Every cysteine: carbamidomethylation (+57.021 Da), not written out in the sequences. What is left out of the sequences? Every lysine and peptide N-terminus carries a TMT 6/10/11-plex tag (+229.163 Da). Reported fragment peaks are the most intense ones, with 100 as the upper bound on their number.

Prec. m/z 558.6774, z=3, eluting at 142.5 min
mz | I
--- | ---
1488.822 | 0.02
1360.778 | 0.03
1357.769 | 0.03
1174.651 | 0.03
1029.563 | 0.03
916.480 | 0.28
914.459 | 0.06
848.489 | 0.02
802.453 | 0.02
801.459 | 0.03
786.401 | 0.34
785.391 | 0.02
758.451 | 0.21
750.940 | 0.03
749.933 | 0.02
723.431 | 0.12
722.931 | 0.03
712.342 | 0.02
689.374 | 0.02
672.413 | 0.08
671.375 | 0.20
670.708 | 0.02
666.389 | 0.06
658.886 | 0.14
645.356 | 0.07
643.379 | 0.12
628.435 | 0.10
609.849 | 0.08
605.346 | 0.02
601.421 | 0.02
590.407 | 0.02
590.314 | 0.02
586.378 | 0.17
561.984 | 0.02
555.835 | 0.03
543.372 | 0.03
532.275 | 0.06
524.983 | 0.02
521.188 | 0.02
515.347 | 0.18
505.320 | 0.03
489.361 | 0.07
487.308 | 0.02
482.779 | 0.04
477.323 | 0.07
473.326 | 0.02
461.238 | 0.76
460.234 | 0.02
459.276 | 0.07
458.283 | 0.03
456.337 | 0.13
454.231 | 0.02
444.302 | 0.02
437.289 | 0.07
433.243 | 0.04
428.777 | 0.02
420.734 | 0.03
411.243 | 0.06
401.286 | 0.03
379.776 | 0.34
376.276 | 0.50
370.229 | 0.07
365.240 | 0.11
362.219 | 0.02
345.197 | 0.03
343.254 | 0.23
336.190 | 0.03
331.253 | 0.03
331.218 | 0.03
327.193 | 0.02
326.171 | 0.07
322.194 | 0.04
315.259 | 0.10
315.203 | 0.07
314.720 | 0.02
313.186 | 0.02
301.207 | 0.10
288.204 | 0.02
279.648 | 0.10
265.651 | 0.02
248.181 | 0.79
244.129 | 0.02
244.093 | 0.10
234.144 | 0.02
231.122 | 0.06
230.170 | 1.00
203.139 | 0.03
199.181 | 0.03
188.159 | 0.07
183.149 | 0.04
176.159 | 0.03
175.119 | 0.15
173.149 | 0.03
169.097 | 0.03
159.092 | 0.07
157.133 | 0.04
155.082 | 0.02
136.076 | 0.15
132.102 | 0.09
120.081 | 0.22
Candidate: LISEEDLLRK, very strong
Mods: only the fixed ones; Calculated monoisotopic mass: 1673.0129 Da; Error: -1.5 ppm; Share of listed intensity explained: 35%; Cleavages seen: 8 of 9; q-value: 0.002; Protein match: Myc proto-oncogene protein (MYC, P01106); Residues: 428-437; Organism: Homo sapiens
What each peak is:
m/z 230.170: whole tag
m/z 314.720: y3-NH3(2+)
m/z 315.259: a1
m/z 343.254: b1
m/z 376.276: y1
m/z 379.776: y4(2+)
m/z 428.777: y5-NH3(2+)
m/z 437.289: y5(2+)
m/z 456.337: b2
m/z 515.347: y2-NH3
m/z 543.372: b3
m/z 609.849: y8(2+)
m/z 628.435: y3-NH3
m/z 666.389: y9(2+)
m/z 672.413: b4
m/z 801.459: b5
m/z 916.480: b6
m/z 1029.563: b7

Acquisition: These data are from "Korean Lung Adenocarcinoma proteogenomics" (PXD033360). The biological source of the sample is Homo sapiens. Conditions of this sample: material: lung tissue; clinical group: never-smoker lung adenocarcinoma without EGFR or ALK alteration; extract: tryptic peptides, high-pH reversed-phase fraction, global proteome; fraction: 3. Digestion was done with trypsin. Fragmentation: HCD; instrument: Q Exactive.